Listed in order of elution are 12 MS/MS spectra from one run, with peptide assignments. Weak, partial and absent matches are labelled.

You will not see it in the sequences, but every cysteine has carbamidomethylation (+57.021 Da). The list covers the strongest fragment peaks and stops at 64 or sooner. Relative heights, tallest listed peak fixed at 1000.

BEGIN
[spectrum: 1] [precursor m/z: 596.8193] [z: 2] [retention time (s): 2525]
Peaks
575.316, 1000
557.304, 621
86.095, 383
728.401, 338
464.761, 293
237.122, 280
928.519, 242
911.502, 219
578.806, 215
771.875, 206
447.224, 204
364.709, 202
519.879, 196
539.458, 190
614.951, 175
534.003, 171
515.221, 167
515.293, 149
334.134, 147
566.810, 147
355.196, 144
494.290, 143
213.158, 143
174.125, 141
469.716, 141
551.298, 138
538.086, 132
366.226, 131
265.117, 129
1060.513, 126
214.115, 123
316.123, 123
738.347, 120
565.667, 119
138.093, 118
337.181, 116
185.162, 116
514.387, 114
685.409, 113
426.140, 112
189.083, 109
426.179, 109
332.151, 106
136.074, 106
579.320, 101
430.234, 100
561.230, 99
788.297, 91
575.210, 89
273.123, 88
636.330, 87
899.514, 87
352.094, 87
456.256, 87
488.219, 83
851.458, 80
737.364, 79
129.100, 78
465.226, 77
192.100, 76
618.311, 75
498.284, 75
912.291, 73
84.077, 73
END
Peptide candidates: no confident match

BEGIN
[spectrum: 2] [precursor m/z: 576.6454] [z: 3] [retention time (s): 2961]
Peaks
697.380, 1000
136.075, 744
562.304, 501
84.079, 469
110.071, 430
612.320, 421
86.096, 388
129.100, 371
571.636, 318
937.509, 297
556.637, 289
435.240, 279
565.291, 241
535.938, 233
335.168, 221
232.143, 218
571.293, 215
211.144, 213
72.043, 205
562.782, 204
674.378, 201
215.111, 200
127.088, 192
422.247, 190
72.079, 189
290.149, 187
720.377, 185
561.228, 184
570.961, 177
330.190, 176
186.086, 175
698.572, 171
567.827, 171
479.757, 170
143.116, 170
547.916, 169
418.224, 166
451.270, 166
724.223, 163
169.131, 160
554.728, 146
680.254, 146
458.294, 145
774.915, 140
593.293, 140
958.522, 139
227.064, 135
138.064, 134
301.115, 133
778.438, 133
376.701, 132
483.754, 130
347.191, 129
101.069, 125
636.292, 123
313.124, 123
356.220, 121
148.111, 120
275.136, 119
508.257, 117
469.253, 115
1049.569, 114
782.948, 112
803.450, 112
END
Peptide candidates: none found

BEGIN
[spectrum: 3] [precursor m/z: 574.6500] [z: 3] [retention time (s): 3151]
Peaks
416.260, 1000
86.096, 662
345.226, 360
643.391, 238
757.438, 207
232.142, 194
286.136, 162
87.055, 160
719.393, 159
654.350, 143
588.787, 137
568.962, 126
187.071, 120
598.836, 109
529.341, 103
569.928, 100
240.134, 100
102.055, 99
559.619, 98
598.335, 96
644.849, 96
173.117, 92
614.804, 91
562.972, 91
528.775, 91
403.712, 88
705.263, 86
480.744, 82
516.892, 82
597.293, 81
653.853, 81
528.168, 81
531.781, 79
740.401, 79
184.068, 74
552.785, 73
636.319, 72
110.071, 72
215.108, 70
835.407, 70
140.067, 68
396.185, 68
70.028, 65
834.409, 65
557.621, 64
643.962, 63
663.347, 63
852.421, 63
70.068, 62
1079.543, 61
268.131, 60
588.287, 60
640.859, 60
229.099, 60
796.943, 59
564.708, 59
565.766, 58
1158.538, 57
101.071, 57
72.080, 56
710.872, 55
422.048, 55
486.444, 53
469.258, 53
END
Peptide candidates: unidentified

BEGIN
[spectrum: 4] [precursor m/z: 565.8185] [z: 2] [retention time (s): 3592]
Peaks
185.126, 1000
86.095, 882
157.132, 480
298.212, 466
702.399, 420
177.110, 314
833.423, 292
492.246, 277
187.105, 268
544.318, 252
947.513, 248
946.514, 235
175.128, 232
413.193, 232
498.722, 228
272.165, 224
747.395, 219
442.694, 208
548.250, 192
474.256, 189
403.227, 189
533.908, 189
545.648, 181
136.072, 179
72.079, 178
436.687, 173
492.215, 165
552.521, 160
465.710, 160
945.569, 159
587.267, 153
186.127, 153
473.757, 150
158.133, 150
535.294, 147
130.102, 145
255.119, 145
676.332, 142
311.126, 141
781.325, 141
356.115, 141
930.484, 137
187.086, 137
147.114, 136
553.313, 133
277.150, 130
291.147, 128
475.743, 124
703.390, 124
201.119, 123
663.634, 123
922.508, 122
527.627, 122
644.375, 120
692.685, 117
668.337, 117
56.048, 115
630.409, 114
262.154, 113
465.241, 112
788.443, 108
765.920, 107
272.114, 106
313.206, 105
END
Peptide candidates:
1. ALLMQK(carb)LDR (prob. 75%)
Annotation: b(2) 185.126, immonium L/I 86.095, a(2) 157.132, b(3) 298.212, y(5) 702.399, y(6) 833.423, y(7)+i 947.513, y(7) 946.514, y(3) 403.227, y(7)(2+) 473.757, a(2)+i 158.133, y(7)-NH3(2+) 465.241

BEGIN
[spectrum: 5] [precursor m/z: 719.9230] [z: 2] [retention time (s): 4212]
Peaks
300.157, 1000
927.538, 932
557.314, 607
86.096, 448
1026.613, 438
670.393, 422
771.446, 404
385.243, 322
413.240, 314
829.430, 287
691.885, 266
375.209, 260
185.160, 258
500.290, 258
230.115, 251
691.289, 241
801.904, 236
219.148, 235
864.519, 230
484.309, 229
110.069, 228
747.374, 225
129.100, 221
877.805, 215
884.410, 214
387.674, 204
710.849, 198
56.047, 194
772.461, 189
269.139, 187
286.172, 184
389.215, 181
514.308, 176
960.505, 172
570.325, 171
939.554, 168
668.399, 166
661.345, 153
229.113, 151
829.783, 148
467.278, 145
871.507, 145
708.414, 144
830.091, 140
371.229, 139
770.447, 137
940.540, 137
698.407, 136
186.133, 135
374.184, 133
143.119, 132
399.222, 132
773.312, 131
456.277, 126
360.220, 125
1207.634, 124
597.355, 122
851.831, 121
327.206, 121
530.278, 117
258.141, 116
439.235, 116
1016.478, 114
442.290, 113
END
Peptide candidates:
1. LADLVGVTLGPK(carb)GR (prob. 90%)
Annotation: b(3) 300.157, y(9) 927.538, y(5) 557.314, immonium L/I 86.096, y(10) 1026.613, y(6) 670.393, y(7) 771.446, a(4) 385.243, b(4) 413.240, y(4) 500.290, b(9)-H2O 864.519, b(10) 939.554, b(7) 668.399, internal GVTL 371.229, internal ADLV 399.222

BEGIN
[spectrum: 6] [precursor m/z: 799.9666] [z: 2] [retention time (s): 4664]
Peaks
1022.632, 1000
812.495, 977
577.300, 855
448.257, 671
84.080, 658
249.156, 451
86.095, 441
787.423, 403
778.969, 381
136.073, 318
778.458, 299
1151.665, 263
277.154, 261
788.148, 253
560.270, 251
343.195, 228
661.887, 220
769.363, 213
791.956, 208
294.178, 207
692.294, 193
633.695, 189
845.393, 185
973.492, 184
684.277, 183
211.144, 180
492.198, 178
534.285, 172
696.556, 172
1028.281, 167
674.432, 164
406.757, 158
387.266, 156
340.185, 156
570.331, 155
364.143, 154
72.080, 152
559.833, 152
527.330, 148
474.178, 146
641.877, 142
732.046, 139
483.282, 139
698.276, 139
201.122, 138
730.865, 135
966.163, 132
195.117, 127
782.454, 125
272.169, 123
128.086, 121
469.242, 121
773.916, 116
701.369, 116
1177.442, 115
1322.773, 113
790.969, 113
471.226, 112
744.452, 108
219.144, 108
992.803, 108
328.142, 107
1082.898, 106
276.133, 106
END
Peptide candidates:
1. LYK(carb)EPIPVTQLVR (prob. 40%)
Annotation: y(9) 1022.632, y(7) 812.495, b(4) 577.300, b(3) 448.257, a(2) 249.156, immonium L/I 86.095, b(6) 787.423, immonium Y 136.073, y(10) 1151.665, b(2) 277.154, b(4)-NH3 560.270, internal TQL 343.195, y(11)(2+) 661.887, internal PI 211.144, b(9)-NH3(2+) 534.285, y(7)(2+) 406.757, y(3) 387.266, internal EPI 340.185, immonium V 72.080, b(8)-H2O(2+) 483.282, internal VT 201.122, y(11) 1322.773, precursor-H2O(2+) 790.969

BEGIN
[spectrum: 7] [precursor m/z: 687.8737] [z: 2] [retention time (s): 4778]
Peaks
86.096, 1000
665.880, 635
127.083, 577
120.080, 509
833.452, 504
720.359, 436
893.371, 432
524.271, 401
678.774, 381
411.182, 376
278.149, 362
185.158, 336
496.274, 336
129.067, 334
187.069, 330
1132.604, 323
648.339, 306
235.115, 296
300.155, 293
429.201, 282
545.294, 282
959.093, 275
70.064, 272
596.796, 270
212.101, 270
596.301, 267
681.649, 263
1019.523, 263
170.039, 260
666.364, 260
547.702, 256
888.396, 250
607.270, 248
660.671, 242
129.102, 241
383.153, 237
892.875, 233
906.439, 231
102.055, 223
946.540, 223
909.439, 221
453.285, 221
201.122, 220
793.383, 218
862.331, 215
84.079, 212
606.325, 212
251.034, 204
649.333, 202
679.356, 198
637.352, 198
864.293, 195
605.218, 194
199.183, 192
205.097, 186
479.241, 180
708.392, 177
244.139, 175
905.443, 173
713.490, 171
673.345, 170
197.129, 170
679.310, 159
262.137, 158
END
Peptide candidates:
1. EIGELIAK(carb)AMEK (prob. 80%)
2. EIGELIAKAMEK(carb) (prob. 5%)
The doubt is over which residue is modified.
Annotation under the best match: immonium L/I 86.096, y(7) 833.452, b(5)-H2O 524.271, b(4)-H2O 411.182, y(10) 1132.604, b(3) 300.155, b(4) 429.201, y(1)-H2O 129.102, a(1) 102.055, y(8) 946.540, y(5) 649.333, precursor-NH3(2+) 679.356, b(6)-H2O 637.352, b(7)-H2O 708.392

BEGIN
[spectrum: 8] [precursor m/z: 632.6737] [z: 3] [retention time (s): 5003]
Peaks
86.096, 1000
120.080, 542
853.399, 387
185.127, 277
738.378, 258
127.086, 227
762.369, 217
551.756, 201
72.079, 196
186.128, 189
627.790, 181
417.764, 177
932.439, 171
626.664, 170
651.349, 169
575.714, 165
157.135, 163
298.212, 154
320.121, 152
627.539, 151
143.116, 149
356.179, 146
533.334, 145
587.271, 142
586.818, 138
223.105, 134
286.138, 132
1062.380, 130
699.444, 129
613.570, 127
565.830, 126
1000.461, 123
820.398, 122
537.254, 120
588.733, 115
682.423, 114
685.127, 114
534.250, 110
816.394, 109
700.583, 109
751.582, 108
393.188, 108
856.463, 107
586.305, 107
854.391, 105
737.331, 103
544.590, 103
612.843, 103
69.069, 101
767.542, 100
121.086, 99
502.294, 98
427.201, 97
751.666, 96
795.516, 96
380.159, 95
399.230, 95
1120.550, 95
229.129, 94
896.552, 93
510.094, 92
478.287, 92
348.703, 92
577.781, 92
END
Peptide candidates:
1. LALVGK(carb)GLTFDSGGYNIK (prob. 35%)
Annotation: immonium L/I 86.096, immonium F 120.080, y(8) 853.399, b(2) 185.127, y(7) 738.378, immonium V 72.079, precursor-H2O(3+) 626.664, y(6) 651.349, a(2) 157.135, b(3) 298.212, y(9) 1000.461, b(7) 682.423, y(16)(2+) 856.463, immonium F+i 121.086, y(8)(2+) 427.201, b(8) 795.516, b(9) 896.552

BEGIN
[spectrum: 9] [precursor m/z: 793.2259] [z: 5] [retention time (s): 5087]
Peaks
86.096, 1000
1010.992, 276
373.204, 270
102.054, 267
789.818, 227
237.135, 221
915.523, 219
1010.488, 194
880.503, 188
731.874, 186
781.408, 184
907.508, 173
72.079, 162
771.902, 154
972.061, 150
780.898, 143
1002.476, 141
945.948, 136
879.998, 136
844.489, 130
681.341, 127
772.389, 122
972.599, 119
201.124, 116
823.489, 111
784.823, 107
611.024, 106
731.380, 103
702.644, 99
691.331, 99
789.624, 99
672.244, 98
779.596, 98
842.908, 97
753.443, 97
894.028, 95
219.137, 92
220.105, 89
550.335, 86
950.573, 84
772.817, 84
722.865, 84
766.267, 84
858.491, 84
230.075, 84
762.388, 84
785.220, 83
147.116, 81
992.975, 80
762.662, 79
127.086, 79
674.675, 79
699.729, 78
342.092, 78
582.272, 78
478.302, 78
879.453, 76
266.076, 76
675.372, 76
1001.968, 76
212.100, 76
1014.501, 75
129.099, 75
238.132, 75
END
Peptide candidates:
1. VHTVLISTQHDETVTNDEIAADLK(carb)EHVIKPVIPEK (prob. 20%)
2. VHTVLISTQHDETVTNDEIAADLKEHVIK(carb)PVIPEK (prob. 10%)
3. VHTVLISTQHDETVTNDEIAADLKEHVIKPVIPEK(carb) (prob. 5%)
The doubt is over which residue is modified.
Annotation under the best match: immonium L/I 86.096, b(18)(2+)+i 1010.992, y(3) 373.204, immonium E 102.054, precursor-NH3(5+) 789.818, b(2) 237.135, y(16)(2+) 915.523, b(18)(2+) 1010.488, y(15)(2+)+i 880.503, immonium V 72.079, b(14)-H2O(2+) 771.902, y(17)(2+) 972.061, b(14)(2+) 780.898, b(18)-NH3(2+)+i 1002.476, b(17)(2+) 945.948, y(15)(2+) 879.998, y(14)(2+) 844.489, b(14)-NH3(2+) 772.389, internal TV 201.124, b(13)(2+) 731.380, precursor-H2O(5+) 789.624, b(5) 550.335, b(13)-NH3(2+) 722.865, internal ND 230.075, y(1) 147.116, b(16)-H2O(2+) 879.453, b(18)-NH3(2+) 1001.968

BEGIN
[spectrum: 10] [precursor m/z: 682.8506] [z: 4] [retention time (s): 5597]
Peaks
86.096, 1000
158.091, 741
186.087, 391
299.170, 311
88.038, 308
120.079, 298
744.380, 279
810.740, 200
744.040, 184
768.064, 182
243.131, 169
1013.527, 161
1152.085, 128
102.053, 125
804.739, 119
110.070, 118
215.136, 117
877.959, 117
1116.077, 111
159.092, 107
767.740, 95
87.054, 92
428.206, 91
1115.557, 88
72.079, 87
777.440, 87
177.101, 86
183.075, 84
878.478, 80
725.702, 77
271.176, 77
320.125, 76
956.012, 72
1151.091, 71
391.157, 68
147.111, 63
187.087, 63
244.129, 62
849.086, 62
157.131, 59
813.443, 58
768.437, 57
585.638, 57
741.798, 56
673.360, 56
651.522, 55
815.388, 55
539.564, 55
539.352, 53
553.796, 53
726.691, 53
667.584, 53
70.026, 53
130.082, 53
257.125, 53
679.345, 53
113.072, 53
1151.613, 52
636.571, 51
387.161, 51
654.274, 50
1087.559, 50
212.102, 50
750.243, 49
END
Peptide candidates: no peptide assigned

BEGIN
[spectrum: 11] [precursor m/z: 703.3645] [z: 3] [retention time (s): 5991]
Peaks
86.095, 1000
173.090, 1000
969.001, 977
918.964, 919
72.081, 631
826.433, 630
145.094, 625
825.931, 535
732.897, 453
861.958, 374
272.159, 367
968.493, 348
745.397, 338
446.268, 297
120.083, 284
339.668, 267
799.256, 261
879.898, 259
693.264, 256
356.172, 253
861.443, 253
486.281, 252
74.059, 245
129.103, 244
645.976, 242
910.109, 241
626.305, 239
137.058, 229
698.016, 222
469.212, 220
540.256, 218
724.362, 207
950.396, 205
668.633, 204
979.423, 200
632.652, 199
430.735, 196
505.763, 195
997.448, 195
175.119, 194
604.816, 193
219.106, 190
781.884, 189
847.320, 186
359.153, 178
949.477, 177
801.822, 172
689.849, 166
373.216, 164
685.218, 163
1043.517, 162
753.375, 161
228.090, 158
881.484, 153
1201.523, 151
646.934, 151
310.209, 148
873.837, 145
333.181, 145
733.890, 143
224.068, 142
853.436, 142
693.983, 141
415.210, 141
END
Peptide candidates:
1. TAVDAWGTVDVLINNAGITR + a sodium ion in place of a proton (+21.982 Da) (site open) (prob. 40%)
Annotation: immonium L/I 86.095, b(2) 173.090, y(17)(2+) 918.964, immonium V 72.081, y(15)(2+)+i 826.433, a(2) 145.094, y(15)(2+) 825.931, y(14)(2+) 732.897, b(3) 272.159, y(18)(2+) 968.493, y(7) 745.397, y(4) 446.268, y(16)(2+) 861.443, y(9)(2+) 486.281, a(1) 74.059, b(6)-H2O 626.305, y(14)-NH3(2+) 724.362, y(1) 175.119

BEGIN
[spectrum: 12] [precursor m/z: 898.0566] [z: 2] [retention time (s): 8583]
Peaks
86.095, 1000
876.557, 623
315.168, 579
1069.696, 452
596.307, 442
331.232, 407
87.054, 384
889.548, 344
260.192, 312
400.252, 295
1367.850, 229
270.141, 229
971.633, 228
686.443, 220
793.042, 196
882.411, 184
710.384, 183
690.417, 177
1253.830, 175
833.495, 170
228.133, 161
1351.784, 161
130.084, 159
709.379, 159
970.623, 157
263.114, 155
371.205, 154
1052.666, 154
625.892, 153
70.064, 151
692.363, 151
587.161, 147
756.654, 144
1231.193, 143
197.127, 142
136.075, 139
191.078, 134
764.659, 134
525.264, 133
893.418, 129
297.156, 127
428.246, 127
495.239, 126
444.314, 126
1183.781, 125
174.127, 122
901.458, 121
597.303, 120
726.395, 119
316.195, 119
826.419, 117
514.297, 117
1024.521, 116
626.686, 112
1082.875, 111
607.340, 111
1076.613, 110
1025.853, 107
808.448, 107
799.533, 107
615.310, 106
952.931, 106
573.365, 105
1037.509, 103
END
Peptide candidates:
1. ISNLNAIVK(carb)ILELALK (prob. 90%)
Annotation: immonium L/I 86.095, b(3) 315.168, y(9) 1069.696, b(6)-NH3 596.307, y(3) 331.232, immonium N 87.054, precursor-NH3(2+) 889.548, y(2) 260.192, a(4) 400.252, y(12) 1367.850, y(6) 686.443, y(11) 1253.830, internal NL 228.133, b(12) 1351.784, y(1)-NH3 130.084, b(7)-NH3 709.379, y(8) 970.623, y(9)-NH3 1052.666, b(5)-NH3 525.264, b(3)-H2O 297.156, b(4) 428.246, y(4) 444.314, b(8)-NH3 808.448, y(7) 799.533, y(5) 573.365

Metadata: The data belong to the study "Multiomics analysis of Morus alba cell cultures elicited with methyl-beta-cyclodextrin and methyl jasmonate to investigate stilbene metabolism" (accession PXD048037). The sample originates from Morus alba. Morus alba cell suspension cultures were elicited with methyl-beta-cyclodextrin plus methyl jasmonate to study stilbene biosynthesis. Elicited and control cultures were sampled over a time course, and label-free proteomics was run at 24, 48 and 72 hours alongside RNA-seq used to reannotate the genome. Lyophilized cells washed, phenol protein extraction, methanol/ammonium acetate precipitation, trypsin digestion, C18 cleanup; Agilent 1290 UHPLC with AdvanceBio Peptide mapping column, 3-40% ACN gradient, 6550 iFunnel Q-TOF, Auto MS/MS top 20, label-free. The sample: material: suspension culture cells; extract: total protein, phenol extraction, tryptic digest. Digest: trypsin. Instrument used: 6550 iFunnel Q-TOF LC/MS. Fragmentation used: CID.